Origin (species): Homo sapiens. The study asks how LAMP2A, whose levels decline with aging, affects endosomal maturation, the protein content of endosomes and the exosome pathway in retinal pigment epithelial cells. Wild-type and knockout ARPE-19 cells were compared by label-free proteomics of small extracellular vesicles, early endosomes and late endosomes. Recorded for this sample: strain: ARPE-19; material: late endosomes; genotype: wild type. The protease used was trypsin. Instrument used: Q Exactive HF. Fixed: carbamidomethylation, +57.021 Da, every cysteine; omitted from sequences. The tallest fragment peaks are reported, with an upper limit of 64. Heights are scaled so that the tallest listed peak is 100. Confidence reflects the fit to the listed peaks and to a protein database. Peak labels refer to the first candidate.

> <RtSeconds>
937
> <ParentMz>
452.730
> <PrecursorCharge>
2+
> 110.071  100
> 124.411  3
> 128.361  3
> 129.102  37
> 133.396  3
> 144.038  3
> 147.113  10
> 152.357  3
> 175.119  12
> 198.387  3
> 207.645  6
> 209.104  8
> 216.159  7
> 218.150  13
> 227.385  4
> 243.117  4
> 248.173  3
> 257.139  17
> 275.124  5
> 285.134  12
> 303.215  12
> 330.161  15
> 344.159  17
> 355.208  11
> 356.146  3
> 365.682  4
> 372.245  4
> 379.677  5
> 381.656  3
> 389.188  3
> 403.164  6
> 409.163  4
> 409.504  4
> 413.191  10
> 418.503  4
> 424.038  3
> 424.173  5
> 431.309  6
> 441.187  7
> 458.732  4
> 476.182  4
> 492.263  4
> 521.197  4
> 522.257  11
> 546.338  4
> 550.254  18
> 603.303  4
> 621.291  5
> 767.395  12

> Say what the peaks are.
147.113 -> y(1)+ +K | 218.150 -> y(2)+ +A | 355.208 -> y(3)+ +H | 492.263 -> y(4)+ +H | 767.395 -> y(6)+ +FQ | 285.134 -> b(2)+ +HF | 413.191 -> b(3)+ +Q | 550.254 -> b(4)+ +H | 344.159 -> b(5)++ +H | 379.677 -> b(6)++ +A | 129.102 -> y(1)-H2O+ | 603.303 -> y(5)-NH3+ | 257.139 -> a(2)+ | 522.257 -> a(4)+ | 209.104 -> int HA | 275.124 -> int HH | 110.071 -> imm. H

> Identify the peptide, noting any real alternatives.
HFQHHAK [99%]

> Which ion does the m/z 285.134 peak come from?
m/z 285.134 is assigned as b(2)+, that is, the first 2 residues (HF), charge 1+.

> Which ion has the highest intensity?
m/z 110.071: imm. H, the immonium ion of histidine.

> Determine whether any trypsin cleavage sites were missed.
No missed sites.

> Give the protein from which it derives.
Acyl-CoA (8-3)-desaturase (FADS1, O60427), residues 216 to 222 (shared; other genes: 2).